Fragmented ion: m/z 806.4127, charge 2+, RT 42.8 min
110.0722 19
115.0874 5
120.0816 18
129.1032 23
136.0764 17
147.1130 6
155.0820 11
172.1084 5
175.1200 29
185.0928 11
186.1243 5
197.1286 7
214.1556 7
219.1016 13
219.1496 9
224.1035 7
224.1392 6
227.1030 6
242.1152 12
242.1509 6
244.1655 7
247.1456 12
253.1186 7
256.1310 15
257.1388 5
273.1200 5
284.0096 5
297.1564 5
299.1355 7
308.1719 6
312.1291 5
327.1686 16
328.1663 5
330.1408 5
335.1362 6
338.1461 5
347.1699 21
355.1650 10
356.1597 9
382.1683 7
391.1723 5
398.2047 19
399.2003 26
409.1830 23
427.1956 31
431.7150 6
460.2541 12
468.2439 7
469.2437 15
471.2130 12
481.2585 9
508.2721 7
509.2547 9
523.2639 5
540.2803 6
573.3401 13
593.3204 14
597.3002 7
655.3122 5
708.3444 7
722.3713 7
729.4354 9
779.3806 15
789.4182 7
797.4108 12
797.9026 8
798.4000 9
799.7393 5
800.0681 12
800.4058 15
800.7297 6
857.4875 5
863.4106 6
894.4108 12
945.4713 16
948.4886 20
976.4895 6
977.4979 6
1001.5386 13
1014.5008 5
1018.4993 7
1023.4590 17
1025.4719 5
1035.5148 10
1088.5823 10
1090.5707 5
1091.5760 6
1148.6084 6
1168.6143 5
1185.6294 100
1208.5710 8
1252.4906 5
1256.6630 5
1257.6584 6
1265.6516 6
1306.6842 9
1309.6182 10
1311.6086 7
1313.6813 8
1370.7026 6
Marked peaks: 175.1200 -> y1 +R, 347.1699 -> y3 +GD, 460.2541 -> y4 +I, 573.3401 -> y5 +L, 729.4354 -> y7 +GV, 857.4875 -> y8 +Q, 1001.5386 -> y10 +GS, 1088.5823 -> y11 +S, 1185.6294 -> y12 +P, 593.3204 -> y12(2+), 1256.6630 -> y13 +A, 1313.6813 -> y14 +G, 1370.7026 -> y15 +G, 155.0820 -> b2 +PG, 242.1152 -> b3 +S, 299.1355 -> b4 +G, 356.1597 -> b5 +G, 427.1956 -> b6 +A, 1265.6516 -> b15, 273.1200 -> y2-NH3, 330.1408 -> y3-NH3, 1168.6143 -> y12-NH3, 224.1035 -> b3-H2O, 338.1461 -> b5-H2O, 409.1830 -> b6-H2O, 328.1663 -> a5, 399.2003 -> a6, 797.4108 -> p-H2O(2+), 797.9026 -> p-NH3(2+), 256.1310 -> int APS, 798.4000 -> p-NH3(2+) iso1, 1257.6584 -> y13 iso1
Proposed sequence: PGSGGAPSGSQGVLIGDR (confidence 99%)
PTMs: none; Precursor mass error: +6.0 ppm; Matched intensity: 43%; Protein match: Cyclin-L2 (CCNL2, Q96S94); Position in protein: 23-40; Measured neutral mass: 1610.811 Da

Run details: Source species: Homo sapiens. MS2 fragmentation method: HCD.